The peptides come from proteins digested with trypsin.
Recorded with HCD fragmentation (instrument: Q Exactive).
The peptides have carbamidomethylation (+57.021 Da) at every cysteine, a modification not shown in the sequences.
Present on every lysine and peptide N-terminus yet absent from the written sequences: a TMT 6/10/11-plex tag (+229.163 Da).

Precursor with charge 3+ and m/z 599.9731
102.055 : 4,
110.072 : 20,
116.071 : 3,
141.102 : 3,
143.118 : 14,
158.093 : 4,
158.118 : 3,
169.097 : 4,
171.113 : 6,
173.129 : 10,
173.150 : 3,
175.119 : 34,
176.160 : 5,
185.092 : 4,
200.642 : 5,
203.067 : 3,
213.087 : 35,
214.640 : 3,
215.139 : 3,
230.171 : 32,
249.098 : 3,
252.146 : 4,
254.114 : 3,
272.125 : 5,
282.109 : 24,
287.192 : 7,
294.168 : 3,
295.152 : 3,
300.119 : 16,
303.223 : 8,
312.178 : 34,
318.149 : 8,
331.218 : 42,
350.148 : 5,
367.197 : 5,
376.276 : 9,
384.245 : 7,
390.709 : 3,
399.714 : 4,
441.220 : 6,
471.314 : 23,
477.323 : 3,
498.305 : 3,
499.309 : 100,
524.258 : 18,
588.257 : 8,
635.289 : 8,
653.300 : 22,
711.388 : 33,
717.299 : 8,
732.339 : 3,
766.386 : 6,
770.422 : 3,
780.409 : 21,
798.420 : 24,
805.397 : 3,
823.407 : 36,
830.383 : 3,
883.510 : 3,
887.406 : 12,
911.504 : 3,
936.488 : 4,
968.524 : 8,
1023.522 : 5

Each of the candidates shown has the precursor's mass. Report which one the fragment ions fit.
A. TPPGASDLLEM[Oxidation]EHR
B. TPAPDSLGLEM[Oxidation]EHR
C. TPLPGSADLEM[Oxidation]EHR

B (TPAPDSLGLEM[Oxidation]EHR). A count of matched b and y ions gives 8 for A, 13 for B and 8 for C.

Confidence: very strong
Fragment ions: Imm-E = 102.06 | Imm-H = 110.07 | int PA-CO = 141.10 | int LG-CO = 143.12 | y1-NH3 = 158.09 | int PA = 169.10 | int LG = 171.11 | y1 = 175.12 | int PD-CO = 185.09 | int DS = 203.07 | int PD = 213.09 | cleaved tag = 230.17 | int PDS-H2O = 282.11 | y2-H2O = 294.17 | y2-NH3 = 295.15 | int PDS = 300.12 | a1 = 303.22 | y2 = 312.18 | b1 = 331.22 | y5-H2O++ = 350.15 | y3 = 441.22 | a3 = 471.31 | b3 = 499.31 | y4-CH4SO = 524.26 | y4 = 588.26 | y5-CH4SO = 653.30 | b5 = 711.39 | y5 = 717.30 | y6-CH4SO = 766.39 | a6 = 770.42 | b6-H2O = 780.41 | b6 = 798.42 | y7-CH4SO = 823.41 | y6 = 830.38 | a7 = 883.51 | y7 = 887.41 | b7 = 911.50 | y8-CH4SO = 936.49 | b8 = 968.52 | y9-CH4SO = 1023.52